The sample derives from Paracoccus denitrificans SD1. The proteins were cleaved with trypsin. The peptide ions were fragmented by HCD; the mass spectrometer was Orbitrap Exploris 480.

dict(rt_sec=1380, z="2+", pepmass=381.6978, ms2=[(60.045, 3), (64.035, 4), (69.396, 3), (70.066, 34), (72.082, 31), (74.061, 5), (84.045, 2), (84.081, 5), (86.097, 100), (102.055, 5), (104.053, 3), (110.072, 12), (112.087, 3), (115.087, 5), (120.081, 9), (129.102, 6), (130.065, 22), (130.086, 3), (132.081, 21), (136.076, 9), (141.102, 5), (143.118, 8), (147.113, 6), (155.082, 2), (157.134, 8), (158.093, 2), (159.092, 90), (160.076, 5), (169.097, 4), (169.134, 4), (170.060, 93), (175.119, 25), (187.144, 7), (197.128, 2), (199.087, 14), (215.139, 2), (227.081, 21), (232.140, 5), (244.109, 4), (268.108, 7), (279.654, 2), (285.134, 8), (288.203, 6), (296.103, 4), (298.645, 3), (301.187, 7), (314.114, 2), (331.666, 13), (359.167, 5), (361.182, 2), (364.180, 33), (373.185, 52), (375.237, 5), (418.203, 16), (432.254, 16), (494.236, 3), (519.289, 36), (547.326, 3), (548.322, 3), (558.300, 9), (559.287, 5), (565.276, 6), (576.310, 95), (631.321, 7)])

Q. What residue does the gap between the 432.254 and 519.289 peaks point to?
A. Difference 87.035, in line with serine (S) (residue mass 87.032).

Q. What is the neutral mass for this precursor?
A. It comes to 761.381 Da, via (m/z − 1.00728) × 2.

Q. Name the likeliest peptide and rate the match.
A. WGSGSLR [0.99]

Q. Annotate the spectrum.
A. 86.097 L/I immonium | 576.310 y6 | 159.092 W immonium | 373.185 precursor-NH3^2 | 519.289 y5 | 175.119 y1 | 432.254 y4 | 558.300 y6-H2O | 288.203 y2 | 559.287 y6-NH3 | 375.237 y3 | 244.109 b2 | 112.087 R-NH3 immonium | 60.045 S immonium | 158.093 y1-NH3 | 279.654 y6-H2O^2

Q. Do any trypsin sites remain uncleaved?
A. Count: 0.

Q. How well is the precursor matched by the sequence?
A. The mass error is -1.3 ppm, as the calculated m/z is 381.6983.

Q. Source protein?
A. Glycine--tRNA ligase beta subunit (glyS, A1AZF8), residues 141 to 147.